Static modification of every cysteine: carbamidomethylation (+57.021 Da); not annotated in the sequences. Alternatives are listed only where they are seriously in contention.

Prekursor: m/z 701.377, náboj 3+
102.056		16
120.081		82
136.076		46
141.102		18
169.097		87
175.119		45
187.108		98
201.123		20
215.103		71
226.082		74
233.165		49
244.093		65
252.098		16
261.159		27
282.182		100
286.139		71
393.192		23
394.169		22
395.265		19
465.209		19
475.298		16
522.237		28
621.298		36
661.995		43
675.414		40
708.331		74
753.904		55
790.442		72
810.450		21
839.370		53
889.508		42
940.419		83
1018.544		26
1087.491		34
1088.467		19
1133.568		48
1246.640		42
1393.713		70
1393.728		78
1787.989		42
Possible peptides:
#1 ENAPAIIFIDEVDSIATKR: 0.99
Molecular formula: C93H152N24O31
Calculated mass: 2101.1055 Da
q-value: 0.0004
From protein: Proteasome regulatory ATPase subunit 3 (Tb06.3A7.520, D6XHJ3)
Location: 240-258
Labelled peaks: int(PAI) at 282.18, int(VD-28) at 187.11, int(AP) at 169.10, imm F at 120.08, y12 at 1393.73, b2-18 at 226.08, y7 at 790.44, int(VD) at 215.10, b2 at 244.09, y13^2 at 753.90, int(IF-28) at 233.17, y10 at 1133.57, y1 at 175.12, y8 at 889.51, y16 at 1787.99, y6 at 675.41, int(IF) at 261.16, y9 at 1018.54, b4-18 at 394.17, y14^2 at 810.45, int(SI) at 201.12, b5-18 at 465.21, int(PAII) at 395.27, int(AP-28) at 141.10, y4 at 475.30, a1 at 102.06

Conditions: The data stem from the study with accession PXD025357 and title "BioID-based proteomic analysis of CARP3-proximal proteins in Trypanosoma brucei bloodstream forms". The sample comes from Trypanosoma brucei. BioID streptavidin enrichment; short SDS-PAGE single band, reduction, alkylation, in-gel trypsin digest; nanoLC C18 108 min gradient on Q Exactive, positive mode, top-12 data-dependent HCD. The protease used was trypsin. Acquisition instrument: Q Exactive. Fragment m/z values are singly charged equivalents where a charge could be assigned, and as recorded otherwise.